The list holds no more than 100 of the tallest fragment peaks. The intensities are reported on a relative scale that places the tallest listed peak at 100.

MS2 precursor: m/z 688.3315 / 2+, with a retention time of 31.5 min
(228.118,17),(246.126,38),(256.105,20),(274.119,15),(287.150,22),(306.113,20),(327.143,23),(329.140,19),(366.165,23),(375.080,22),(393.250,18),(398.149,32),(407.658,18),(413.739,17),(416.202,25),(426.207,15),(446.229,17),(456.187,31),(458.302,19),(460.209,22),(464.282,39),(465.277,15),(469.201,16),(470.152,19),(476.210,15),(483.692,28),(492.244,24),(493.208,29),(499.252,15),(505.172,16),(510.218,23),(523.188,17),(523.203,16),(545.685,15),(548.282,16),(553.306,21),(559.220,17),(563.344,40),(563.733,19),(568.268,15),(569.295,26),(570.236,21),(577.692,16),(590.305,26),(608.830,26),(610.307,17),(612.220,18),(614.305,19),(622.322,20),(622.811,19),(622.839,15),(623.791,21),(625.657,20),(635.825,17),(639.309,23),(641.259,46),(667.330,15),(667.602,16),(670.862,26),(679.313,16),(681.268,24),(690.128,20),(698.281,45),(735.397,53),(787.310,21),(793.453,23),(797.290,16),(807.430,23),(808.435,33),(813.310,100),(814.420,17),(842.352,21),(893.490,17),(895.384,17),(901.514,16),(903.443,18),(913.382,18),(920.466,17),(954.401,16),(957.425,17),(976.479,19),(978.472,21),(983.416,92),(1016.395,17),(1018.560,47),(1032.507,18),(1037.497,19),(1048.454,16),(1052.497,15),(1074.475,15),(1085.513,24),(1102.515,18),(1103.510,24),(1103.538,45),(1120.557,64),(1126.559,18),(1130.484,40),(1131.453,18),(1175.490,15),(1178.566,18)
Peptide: C(cam)LAE(-h2o)NAGDVAFVK, possible, 40%
Observed mass: 1374.648 Da
Identified fragments: 393.250 y3; 464.282 y4; 563.344 y5; 735.397 y7; 920.466 y9; 274.119 b2; 456.187 b4; 570.236 b5; 641.259 b6; 698.281 b7; 813.310 b8; 983.416 b10; 1130.484 b11; 903.443 y9-NH3; 1085.513 y11-NH3; 256.105 b2-H2O; 327.143 b3-H2O; 681.268 b7-NH3; 246.126 a2

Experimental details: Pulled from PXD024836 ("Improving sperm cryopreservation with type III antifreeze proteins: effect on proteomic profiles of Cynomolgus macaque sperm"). Sample details: organism: Macaca fascicularis; material: sperm. For digestion, trypsin was used. Tandem mass spectra were obtained on timsTOF Pro.